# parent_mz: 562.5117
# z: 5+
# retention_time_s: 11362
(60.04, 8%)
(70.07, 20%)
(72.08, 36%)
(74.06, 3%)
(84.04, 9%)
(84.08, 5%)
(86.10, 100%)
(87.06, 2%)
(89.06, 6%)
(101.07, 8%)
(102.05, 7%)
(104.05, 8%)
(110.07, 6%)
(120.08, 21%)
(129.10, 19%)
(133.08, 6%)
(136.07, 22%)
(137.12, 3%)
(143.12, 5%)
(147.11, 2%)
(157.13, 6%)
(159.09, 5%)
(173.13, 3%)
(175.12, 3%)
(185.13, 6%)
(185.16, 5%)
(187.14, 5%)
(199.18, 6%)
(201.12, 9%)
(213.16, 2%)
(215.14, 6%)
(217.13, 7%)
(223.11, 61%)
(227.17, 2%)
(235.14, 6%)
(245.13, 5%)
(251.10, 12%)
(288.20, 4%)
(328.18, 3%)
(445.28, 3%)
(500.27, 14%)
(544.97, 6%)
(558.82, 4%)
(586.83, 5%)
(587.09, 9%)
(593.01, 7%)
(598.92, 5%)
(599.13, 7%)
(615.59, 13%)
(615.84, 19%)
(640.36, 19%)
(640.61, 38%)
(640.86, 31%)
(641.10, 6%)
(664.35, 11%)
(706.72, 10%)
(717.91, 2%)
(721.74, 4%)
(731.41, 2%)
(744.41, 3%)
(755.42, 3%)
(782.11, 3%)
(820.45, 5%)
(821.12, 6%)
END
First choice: SYVDLLKLEDVLRQHPFYFKAAR
Posterior probability: 90%
Modifications: none; Calculated mass: 2807.5123 Da; Precursor error: +3.5 ppm; Explained intensity: 56%; Bonds covered: 10 of 22; Source protein: N-alpha-acetyltransferase 15, NatA auxiliary subunit (NAA15, Q9BXJ9); Neutral mass: 2807.522 Da
What each peak is: 60.04 a1; 70.07 imm P; 72.08 imm V; 84.04 imm E-H2O; 84.08 imm K-NH3; 86.10 imm L/I; 101.07 imm Q; 102.05 imm E; 110.07 imm H; 120.08 imm F; 136.07 imm Y; 175.12 y1; 185.16 int VL-CO; 199.18 int LL-CO; 213.16 int VL; 223.11 a2; 227.17 int LL; 251.10 b2; 328.18 int VDL; 445.28 y4; 500.27 y8++; 544.97 y13+++; 706.72 y17+++; 744.41 y18+++; 755.42 y6; 782.11 y19+++; 820.45 y20+++

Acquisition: Sample from Homo sapiens. Experimental condition: strain: U2OS; material: cells; method: SILAC labelling, Q Exactive. The peptides come from proteins digested with trypsin. Frag. method: HCD.